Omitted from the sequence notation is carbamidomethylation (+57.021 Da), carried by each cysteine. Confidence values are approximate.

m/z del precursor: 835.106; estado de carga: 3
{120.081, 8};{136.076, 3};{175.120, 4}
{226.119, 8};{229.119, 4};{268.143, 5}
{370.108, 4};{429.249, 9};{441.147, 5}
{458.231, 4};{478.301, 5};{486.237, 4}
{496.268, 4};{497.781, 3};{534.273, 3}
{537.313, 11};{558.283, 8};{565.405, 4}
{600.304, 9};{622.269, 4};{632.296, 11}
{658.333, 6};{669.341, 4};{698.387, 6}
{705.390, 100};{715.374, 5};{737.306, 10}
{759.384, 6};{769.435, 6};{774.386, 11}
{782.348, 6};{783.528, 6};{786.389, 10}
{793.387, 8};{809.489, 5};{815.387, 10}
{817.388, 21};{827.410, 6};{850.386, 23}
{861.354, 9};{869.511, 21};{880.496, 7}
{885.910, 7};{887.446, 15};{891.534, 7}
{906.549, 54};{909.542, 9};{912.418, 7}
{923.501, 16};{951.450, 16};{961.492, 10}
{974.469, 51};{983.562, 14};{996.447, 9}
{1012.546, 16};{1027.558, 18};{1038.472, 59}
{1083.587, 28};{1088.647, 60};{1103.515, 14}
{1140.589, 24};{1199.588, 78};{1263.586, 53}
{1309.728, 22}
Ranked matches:
1. EQSLKPILIFAPQSTIDNWM(+15.99)R 0.90
Molecular formula: C113H179N29O33S; Calculated mass: 2502.2941 Da; Bond coverage: 8 of 20; Residues the ladder does not order: E1-L4, K5-L8, I9-A11, P12-Q13, D17-M20
Annotated peaks: y_1 = 175.120, y_5 = 737.306, y_6 = 850.386, y_7 = 951.450, y_8 = 1038.472, y_10 = 1263.586, y_10(2+) = 632.296, b_4 = 458.231, b_8 = 909.542, y_4-64 = 558.283, y_6-64 = 786.389, y_7-64 = 887.446, y_8-64 = 974.469, y_10-64 = 1199.588, b_8-18 = 891.534, IFAP internal = 429.249, imm(F) = 120.081

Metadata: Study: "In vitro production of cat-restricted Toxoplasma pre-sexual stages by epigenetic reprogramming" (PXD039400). The study's record names Homo sapiens and Toxoplasma gondii RH. Recorded for this sample: strain: RH AP2XII-1 mAID / AP2XI-2 mAID; material: infected human foreskin fibroblast cells; genotype: AP2XII-1 and AP2XI-2 conditional double knockdown (auxin-inducible degron); treatment: indole-3-acetic acid (AP2 depletion); time: 48 h; medium: DMEM with 10% fetal bovine serum. Enzyme: trypsin. Tandem mass spectra were obtained on Q Exactive HF.